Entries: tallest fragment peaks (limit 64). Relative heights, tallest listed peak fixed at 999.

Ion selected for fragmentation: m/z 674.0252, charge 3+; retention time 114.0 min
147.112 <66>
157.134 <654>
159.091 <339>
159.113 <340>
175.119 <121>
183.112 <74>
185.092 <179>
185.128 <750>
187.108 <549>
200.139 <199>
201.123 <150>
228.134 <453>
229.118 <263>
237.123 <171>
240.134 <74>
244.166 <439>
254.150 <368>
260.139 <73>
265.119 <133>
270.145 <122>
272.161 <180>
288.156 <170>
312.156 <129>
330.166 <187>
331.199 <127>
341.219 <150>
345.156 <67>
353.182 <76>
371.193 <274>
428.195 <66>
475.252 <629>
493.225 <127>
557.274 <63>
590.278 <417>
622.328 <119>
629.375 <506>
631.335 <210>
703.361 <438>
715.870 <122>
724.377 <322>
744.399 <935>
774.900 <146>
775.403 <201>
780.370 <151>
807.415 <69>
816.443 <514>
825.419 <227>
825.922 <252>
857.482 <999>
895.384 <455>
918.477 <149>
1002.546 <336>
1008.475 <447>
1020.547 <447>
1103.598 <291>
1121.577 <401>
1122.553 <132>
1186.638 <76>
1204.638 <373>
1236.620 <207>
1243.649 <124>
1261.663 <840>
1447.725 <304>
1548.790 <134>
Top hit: IASVTTWGTTK[Carboxymethyl]LLDGSSPK
Assignment confidence: 0.75
Alternative assignments: something else (prob. 0.25)
Measured neutral mass: 2019.054 Da
Labelled peaks:
147.112 <66> (y1)
157.134 <654> (a2)
159.091 <339> (Imm-W)
159.113 <340> (internal SV-CO)
175.119 <121> (?)
183.112 <74> (internal VT-H2O)
185.092 <179> (internal SP)
185.128 <750> (b2)
187.108 <549> (internal SV)
200.139 <199> (?)
201.123 <150> (internal VT)
228.134 <453> (?)
229.118 <263> (internal LD)
237.123 <171> (?)
240.134 <74> (?)
244.166 <439> (y2)
254.150 <368> (b3-H2O)
260.139 <73> (?)
265.119 <133> (?)
270.145 <122> (internal TK[Carboxymethyl]-H2O)
272.161 <180> (b3)
288.156 <170> (internal TK[Carboxymethyl])
312.156 <129> (?)
330.166 <187> (?)
331.199 <127> (y3)
341.219 <150> (?)
345.156 <67> (internal TWG)
353.182 <76> (?)
371.193 <274> (?)
428.195 <66> (?)
475.252 <629> (y5)
493.225 <127> (?)
557.274 <63> (?)
590.278 <417> (y6)
622.328 <119> (y12-H2O^2+)
629.375 <506> (?)
631.335 <210> (y12^2+)
703.361 <438> (y7)
715.870 <122> (y13-NH3^2+)
724.377 <322> (y13^2+)
744.399 <935> (?)
774.900 <146> (y14^2+)
775.403 <201> (y14^2+ isotope)
780.370 <151> (?)
807.415 <69> (?)
816.443 <514> (y8)
825.419 <227> (y15^2+)
825.922 <252> (y15^2+ isotope)
857.482 <999> (?)
895.384 <455> (?)
918.477 <149> (y17^2+)
1002.546 <336> (y9)
1008.475 <447> (?)
1020.547 <447> (?)
1103.598 <291> (y10)
1121.577 <401> (?)
1122.553 <132> (?)
1186.638 <76> (y11-H2O)
1204.638 <373> (?)
1236.620 <207> (?)
1243.649 <124> (y12-H2O)
1261.663 <840> (y12)
1447.725 <304> (?)
1548.790 <134> (y14)

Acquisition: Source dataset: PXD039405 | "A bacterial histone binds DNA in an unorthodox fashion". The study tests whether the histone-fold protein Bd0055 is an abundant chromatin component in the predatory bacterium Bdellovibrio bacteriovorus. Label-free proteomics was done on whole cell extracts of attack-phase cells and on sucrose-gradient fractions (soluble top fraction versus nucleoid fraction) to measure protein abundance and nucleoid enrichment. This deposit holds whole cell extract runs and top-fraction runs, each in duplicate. The sample: organism: Bdellovibrio bacteriovorus; material: cells; extract: whole cell extract; method: Q Exactive, HCD, 120 min gradient. The enzyme used for digestion was trypsin. Precursors were fragmented using HCD.